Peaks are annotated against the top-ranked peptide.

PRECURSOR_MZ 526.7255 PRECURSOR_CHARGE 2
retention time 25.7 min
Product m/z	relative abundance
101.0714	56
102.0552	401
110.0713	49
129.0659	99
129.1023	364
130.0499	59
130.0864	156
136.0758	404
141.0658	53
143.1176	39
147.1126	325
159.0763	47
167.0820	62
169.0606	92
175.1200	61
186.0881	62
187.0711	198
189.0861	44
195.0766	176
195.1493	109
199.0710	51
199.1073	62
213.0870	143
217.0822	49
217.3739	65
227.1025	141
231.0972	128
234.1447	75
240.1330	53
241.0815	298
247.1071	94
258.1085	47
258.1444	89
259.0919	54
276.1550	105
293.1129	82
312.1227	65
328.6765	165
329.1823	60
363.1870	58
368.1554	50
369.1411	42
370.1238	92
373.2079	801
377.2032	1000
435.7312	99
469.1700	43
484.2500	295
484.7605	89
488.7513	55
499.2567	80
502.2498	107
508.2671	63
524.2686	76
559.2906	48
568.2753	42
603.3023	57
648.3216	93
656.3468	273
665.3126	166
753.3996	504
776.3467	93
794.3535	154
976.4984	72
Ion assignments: a1 (102.06); y1-18 (129.10); y1-17 (130.09); imm Y (136.08); y1 (147.11); a2 (231.10); b2-18 (241.08); y2-18 (258.14); b2 (259.09); y2 (276.16); b3-18 (370.12); y3 (373.21); y4 (502.25); y5 (665.31); y6-18 (776.35); y6 (794.35)
Putative peptide: EEEYEPEK (0.99)
PTMs: none | Chemical formula: C45H65N9O20 | Protein match: Microtubule-associated protein 1B (MAP1B, P46821) | Position in protein: 1031-1038 | Precursor neutral mass: 1051.436 Da | Order not shown by the fragments: none

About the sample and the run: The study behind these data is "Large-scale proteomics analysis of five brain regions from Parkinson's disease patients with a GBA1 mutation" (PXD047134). The sample originates from Homo sapiens. Tissue lysed in 5% SDS, S-Trap digestion with trypsin, nanoUPLC C18 (T3 HSS) 150 min gradient, Q Exactive HFX, data-dependent acquisition Top20. Experimental condition: material: brain tissue; clinical group: idiopathic Parkinson's disease. enzyme=trypsin. MS2 fragmentation method: HCD.